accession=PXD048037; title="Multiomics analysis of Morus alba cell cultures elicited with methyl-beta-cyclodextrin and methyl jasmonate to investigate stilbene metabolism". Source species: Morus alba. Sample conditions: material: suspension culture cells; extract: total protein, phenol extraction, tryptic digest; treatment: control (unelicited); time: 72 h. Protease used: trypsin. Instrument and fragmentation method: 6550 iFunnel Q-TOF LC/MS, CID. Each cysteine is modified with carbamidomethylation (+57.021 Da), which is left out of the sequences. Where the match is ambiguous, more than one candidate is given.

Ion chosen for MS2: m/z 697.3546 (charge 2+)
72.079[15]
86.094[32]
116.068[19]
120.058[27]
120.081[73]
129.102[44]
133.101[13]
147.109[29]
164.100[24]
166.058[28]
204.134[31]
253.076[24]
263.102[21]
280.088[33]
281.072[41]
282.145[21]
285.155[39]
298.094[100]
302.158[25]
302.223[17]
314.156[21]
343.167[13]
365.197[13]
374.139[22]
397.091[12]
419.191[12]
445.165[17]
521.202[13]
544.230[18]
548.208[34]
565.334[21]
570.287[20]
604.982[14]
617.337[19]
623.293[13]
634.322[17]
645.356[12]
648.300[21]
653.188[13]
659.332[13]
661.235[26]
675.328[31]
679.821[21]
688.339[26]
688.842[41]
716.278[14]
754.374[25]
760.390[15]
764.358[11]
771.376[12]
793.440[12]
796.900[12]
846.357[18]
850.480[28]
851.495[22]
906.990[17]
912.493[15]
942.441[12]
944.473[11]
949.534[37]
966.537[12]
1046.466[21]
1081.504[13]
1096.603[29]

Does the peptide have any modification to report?
The answer is no.

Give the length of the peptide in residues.
Number of residues: 12.

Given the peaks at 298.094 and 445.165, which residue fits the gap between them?
The spacing comes out at 147.071. That corresponds to phenylalanine (F), residue mass 147.068.

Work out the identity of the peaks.
204.134 y2; 565.334 y5; 793.440 y7; 850.480 y8; 949.534 y9; 1096.603 y10; 617.337 y11^2+; 298.094 b2; 445.165 b3; 544.230 b4; 942.441 b8; 129.102 y1-H2O; 280.088 b2-H2O; 688.339 precursor-H2O^2+; 688.842 precursor-NH3^2+; 72.079 imm(V); 86.094 imm(L/I); 120.081 imm(F)

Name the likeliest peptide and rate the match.
CHFVGIDIFTGK - very high

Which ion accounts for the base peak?
The ion at m/z 298.094 is b2, corresponding to the first 2 residues (CH), charge 1+.